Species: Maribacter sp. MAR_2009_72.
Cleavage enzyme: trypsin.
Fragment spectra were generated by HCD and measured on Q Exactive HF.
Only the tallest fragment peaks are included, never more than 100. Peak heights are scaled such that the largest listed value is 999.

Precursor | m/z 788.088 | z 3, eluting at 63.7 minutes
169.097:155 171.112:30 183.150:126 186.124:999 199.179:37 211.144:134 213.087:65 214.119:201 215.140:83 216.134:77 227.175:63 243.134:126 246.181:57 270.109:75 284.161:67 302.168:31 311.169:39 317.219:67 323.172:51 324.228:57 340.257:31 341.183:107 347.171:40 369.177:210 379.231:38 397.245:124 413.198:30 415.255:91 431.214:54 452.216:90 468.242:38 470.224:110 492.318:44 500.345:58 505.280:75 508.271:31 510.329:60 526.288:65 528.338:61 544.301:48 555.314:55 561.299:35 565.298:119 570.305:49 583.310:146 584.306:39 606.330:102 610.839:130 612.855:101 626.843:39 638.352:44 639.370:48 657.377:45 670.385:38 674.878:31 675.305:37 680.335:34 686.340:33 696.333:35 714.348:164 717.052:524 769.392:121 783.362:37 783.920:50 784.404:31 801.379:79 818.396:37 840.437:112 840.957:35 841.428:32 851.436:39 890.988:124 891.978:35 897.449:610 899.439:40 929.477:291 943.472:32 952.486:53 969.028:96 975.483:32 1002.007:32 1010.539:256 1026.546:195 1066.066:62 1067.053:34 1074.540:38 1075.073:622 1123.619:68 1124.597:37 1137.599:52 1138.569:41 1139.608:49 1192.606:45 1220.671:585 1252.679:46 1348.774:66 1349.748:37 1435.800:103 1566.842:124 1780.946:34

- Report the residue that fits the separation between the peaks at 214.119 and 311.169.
  Gap: 97.050 | Match: proline (P) | Residue mass: 97.053

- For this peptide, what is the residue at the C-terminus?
  Lysine, written K.

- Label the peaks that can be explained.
  m/z 171.112: int(IG)
m/z 183.150: int(PL-CO)
m/z 186.124: a_2+
m/z 199.179: int(LI-CO)
m/z 211.144: int(PL)
m/z 213.087: int(PN(deam))
m/z 214.119: b_2+
m/z 215.140: int(TI)
m/z 216.134: int(SK)
m/z 227.175: int(LI)
m/z 246.181: y_2+
m/z 270.109: int(PN(deam)G)
m/z 311.169: b_3+
m/z 317.219: y_3+
m/z 324.228: int(PLI)
m/z 369.177: int(VPN(deam)G)
m/z 470.224: int(PN(deam)GVT)
m/z 505.280: y_5+
m/z 583.310: int(PN(deam)GVTI)
m/z 606.330: y_6+
m/z 610.839: y_12++
m/z 674.878: y_13++
m/z 717.052: y_21+++
m/z 769.392: y_7+
m/z 783.920: y_15++
m/z 840.437: y_8+
m/z 890.988: y_17++
m/z 897.449: y_9+
m/z 969.028: y_19++
m/z 1010.539: y_10+
m/z 1026.546: y_20++
m/z 1066.066: y_21-H2O++
m/z 1075.073: y_21++
m/z 1123.619: y_11+
m/z 1124.597: y_22++
m/z 1220.671: y_12+
m/z 1348.774: y_13+
m/z 1435.800: y_14+
m/z 1566.842: y_15+
m/z 1780.946: y_17+

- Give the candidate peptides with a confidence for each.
  NVPN(deam)GVTIMSKPLIGAYTGMAVK
Certainty: near certain